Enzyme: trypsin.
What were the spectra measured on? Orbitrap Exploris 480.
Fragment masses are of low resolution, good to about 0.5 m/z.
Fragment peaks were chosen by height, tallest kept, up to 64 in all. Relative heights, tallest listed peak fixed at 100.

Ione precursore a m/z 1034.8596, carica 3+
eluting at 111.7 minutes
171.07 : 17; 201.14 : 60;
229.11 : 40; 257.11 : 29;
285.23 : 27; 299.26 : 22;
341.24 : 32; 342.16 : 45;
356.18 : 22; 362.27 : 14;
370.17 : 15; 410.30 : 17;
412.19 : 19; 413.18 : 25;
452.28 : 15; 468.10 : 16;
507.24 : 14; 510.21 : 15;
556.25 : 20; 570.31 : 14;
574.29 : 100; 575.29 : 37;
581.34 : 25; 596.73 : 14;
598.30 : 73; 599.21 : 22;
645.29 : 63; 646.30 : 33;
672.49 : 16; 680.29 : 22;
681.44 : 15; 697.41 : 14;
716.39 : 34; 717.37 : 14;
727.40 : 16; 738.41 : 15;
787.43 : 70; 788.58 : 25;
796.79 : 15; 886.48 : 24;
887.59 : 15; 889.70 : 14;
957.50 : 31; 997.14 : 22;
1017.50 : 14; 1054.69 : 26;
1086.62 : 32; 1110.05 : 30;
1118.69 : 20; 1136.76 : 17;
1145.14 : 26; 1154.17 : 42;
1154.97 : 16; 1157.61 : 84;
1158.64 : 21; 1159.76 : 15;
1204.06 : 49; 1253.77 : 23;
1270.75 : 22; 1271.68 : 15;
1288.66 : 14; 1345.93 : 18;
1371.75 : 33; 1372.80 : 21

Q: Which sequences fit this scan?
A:
* DIIANAVVAQDGTGDYQTLAEAVAAAPDKSK 0.99

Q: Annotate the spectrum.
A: 201.14 (a2), 229.11 (b2), 342.16 (b3), 362.27 (y3), 413.18 (b4), 510.21 (b5-NH3), 556.25 (y5-H2O), 570.31 (a6), 574.29 (y5), 575.29 (y5 13C), 581.34 (b6-NH3), 598.30 (b6), 599.21 (b6 13C), 645.29 (y6), 646.30 (y6 13C), 680.29 (b7-NH3), 697.41 (b7), 716.39 (y7), 717.37 (y7 13C), 787.43 (y8), 788.58 (y8 13C), 886.48 (y9), 887.59 (y9 13C), 889.70 (y17++), 957.50 (y10), 997.14 (y20++), 1054.69 (y21++), 1086.62 (y11), 1118.69 (y22++), 1145.14 (y23-H2O++), 1154.17 (y23++), 1157.61 (y12), 1204.06 (y24++), 1270.75 (y13), 1271.68 (y13 13C), 1288.66 (y26++), 1345.93 (y27++), 1371.75 (y14), 1372.80 (y14 13C)

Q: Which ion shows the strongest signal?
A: The signal at m/z 574.29 is annotated y5: the last 5 residues (PDKSK), charge 1+.

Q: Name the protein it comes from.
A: Pectinesterase 1 (PME1.9, P14280), residues 229 to 259 (not unique: other genes encoding it, 1).

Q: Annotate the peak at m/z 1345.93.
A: m/z: 1345.93 | Ion: y27++ | Description: the last 27 residues (NAVVAQDGTGDYQTLAEAVAAAPDKSK), charge 2+